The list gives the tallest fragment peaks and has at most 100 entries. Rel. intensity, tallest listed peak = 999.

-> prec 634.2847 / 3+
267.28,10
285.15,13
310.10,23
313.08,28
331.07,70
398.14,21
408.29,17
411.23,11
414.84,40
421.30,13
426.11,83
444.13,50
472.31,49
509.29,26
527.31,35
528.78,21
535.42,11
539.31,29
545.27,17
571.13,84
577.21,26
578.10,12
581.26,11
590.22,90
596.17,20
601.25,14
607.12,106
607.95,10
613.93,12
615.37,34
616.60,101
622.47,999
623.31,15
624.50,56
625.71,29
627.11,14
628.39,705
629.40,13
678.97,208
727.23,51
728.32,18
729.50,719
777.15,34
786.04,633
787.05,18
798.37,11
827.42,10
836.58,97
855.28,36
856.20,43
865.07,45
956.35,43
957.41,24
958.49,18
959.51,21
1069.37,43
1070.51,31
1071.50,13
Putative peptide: DGGTLTSNVIDM(ox)HSM(ox)YK - 0.98
Modified residues: oxidation on M12 and oxidation on M15 | Molecular formula: C78H125N21O30S2 | Precursor error: -1.0 ppm | Explained intensity: 57% | Protein match: Putative endopeptidase (SAMN02745229_03745, A0A1M6EM26) | Species: Butyrivibrio fibrisolvens | Observed mass: 1899.832 Da | Residues whose order the peaks leave open: D1-G2, S7-I10, D11-M15, Y16-K17
Ion assignments: 310.10 (y2), 313.08 (b4-H2O), 331.07 (b4), 426.11 (b5-H2O), 444.13 (b5), 472.31 (y7²⁺), 571.13 (y15-H2O³⁺), 590.22 (y16-H2O³⁺), 628.39 (precursor-H2O³⁺), 678.97 (y11²⁺), 729.50 (y12²⁺), 786.04 (y13²⁺), 836.58 (y14²⁺), 865.07 (y15²⁺)

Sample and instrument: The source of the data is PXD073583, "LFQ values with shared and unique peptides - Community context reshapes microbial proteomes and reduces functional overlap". Sample conditions: medium: YCFA medium. Cleaved with trypsin. Note that fragmentation was by CID. Fragment m/z values are accurate only to about 0.5.